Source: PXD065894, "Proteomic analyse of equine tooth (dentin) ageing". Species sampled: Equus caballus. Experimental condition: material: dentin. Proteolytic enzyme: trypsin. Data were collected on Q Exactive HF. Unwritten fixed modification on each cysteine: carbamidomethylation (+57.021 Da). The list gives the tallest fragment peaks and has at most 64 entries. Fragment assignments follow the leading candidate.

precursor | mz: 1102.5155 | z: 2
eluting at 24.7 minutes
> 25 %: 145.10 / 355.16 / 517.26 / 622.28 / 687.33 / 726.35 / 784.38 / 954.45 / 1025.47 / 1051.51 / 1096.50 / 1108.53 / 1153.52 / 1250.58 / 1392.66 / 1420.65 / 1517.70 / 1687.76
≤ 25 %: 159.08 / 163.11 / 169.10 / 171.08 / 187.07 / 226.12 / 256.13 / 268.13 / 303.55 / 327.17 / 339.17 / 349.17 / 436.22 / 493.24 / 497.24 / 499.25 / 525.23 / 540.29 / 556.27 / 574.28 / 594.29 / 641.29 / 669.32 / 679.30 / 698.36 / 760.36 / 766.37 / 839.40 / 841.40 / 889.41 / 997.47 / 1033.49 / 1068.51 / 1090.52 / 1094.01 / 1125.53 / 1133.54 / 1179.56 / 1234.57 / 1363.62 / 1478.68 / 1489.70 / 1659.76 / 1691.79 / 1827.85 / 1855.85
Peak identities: no ion series assigned
Proposed peptide: none found